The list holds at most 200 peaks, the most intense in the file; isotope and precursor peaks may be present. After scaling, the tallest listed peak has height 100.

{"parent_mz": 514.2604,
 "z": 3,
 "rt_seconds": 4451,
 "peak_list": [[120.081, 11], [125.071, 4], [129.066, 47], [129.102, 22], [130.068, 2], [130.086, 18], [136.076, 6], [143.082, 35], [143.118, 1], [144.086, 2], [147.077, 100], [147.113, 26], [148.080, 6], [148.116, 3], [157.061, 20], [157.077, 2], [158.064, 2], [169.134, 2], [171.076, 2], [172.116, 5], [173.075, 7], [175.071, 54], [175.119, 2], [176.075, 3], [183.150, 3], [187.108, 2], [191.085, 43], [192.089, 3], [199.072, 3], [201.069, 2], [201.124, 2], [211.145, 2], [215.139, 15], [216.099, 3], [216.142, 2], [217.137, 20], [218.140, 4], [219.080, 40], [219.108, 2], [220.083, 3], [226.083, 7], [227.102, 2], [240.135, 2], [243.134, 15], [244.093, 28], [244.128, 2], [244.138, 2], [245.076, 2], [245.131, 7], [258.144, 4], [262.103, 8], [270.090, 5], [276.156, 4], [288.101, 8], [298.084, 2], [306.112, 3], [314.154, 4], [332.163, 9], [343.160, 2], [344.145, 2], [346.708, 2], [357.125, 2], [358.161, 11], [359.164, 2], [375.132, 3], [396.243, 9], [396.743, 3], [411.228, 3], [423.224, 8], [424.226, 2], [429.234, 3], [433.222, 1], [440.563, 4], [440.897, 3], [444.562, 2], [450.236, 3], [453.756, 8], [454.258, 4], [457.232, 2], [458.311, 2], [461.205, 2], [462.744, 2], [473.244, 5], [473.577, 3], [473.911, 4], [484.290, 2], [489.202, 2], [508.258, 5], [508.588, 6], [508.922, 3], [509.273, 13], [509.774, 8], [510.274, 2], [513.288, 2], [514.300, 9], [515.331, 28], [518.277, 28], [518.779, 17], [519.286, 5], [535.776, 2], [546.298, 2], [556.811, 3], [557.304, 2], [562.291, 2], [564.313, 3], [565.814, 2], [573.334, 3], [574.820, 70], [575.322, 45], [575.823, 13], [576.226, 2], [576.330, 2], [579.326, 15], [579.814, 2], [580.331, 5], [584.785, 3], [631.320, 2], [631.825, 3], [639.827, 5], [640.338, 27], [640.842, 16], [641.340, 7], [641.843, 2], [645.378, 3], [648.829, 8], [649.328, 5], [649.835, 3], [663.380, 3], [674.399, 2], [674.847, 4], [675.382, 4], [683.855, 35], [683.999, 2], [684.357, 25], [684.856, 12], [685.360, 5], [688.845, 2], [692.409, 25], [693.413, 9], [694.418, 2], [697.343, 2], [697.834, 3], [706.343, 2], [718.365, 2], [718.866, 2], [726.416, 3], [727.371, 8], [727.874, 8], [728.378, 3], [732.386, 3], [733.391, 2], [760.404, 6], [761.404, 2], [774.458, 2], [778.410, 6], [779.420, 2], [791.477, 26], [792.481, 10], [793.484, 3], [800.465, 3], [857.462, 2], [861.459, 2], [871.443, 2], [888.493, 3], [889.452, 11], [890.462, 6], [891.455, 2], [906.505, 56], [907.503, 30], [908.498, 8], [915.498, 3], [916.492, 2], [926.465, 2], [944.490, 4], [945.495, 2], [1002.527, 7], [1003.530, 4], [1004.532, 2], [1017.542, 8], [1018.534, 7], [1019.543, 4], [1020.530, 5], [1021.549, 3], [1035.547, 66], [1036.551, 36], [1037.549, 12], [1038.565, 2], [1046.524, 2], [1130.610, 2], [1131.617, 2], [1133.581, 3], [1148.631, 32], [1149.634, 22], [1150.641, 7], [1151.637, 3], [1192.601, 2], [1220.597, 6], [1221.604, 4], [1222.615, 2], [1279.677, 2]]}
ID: SSSMLEDVLRFEK (confidence 0.99)
PTMs: none; Molecular formula: C66H109N17O23S; Monoisotopic mass: 1539.7603 Da; Bonds covered: 12 of 12; Precursor neutral mass: 1539.759 Da
Matched peaks: 147.11 = y1+ +K, 276.16 = y2+ +E, 423.22 = y3+ +F, 579.33 = y4+ +R, 692.41 = y5+ +L, 346.71 = y5++, 791.48 = y6+ +V, 396.24 = y6++, 906.51 = y7+ +D, 453.76 = y7++, 1035.55 = y8+ +E, 518.28 = y8++, 1148.63 = y9+ +L, 574.82 = y9++, 1279.68 = y10+ +M, 640.34 = y10++, 683.86 = y11++ +S, 727.37 = y12++ +S, 175.07 = b2+ +SS, 262.10 = b3+ +S, 697.83 = b12++, 129.10 = y1-H2O+, 130.09 = y1-NH3+, 258.14 = y2-H2O+, 674.40 = y5-H2O+, 675.38 = y5-NH3+, 774.46 = y6-NH3+, 888.49 = y7-H2O+, 1017.54 = y8-H2O+, 509.27 = y8-H2O++, 1130.61 = y9-H2O+, 565.81 = y9-H2O++, 631.83 = y10-NH3++, 674.85 = y11-H2O++, 718.37 = y12-H2O++, 157.06 = b2-H2O+, 244.09 = b3-H2O+, 375.13 = b4-H2O+, 147.08 = a2+, 508.26 = parent-H2O+++, 508.59 = parent-NH3+++, 191.09 = int. SM-CO, 201.07 = int. SM-H2O, 215.14 = int. LE-CO, 217.14 = int. ML-CO, 219.08 = int. SM, 243.13 = int. LE, 245.08 = int. ED, 245.13 = int. ML, 288.10 = int. SSM-H2O, 306.11 = int. SSM, 314.15 = int. SML-H2O, 332.16 = int. SML, 344.15 = int. EDV, 358.16 = int. LED, 433.22 = int. RFE, 457.23 = int. LEDV, 461.21 = int. SMLE, 484.29 = int. DVLR, 489.20 = int. MLED, 120.08 = imm F, 148.08 = a2+ 13C, 148.12 = y1+ 13C, 158.06 = b2-H2O+ 13C, 176.08 = b2+ 13C, 192.09 = int. SM-CO 13C, 216.14 = int. LE-CO 13C, 218.14 = int. ML-CO 13C, 220.08 = int. SM 13C, 244.14 = int. LE 13C, 359.16 = int. LED 13C, 396.74 = y6++ 13C, 424.23 = y3+ 13C, 454.26 = y7++ 13C, 508.92 = parent-NH3+++ 13C, 509.77 = y8-H2O++ 13C, 510.27 = y8-H2O++ 13C2, 518.78 = y8++ 13C, 575.32 = y9++ 13C, 575.82 = y9++ 13C2, 576.33 = y9++ 13C3, 580.33 = y4+ 13C, 640.84 = y10++ 13C, 641.34 = y10++ 13C2, 641.84 = y10++ 13C3, 684.36 = y11++ 13C, 684.86 = y11++ 13C2, 685.36 = y11++ 13C3, 693.41 = y5+ 13C, 694.42 = y5+ 13C2, 718.87 = y12-H2O++ 13C, 727.87 = y12++ 13C, 728.38 = y12++ 13C2, 792.48 = y6+ 13C, 793.48 = y6+ 13C2, 907.50 = y7+ 13C, 908.50 = y7+ 13C2, 1036.55 = y8+ 13C, 1037.55 = y8+ 13C2, 1131.62 = y9-H2O+ 13C, 1149.63 = y9+ 13C, 1150.64 = y9+ 13C2, 1151.64 = y9+ 13C3

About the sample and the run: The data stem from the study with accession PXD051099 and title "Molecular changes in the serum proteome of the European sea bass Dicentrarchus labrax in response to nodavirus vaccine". The material is from Dicentrarchus labrax. Sample details: material: blood serum. enzyme=trypsin. The instrument used was Orbitrap Exploris 480.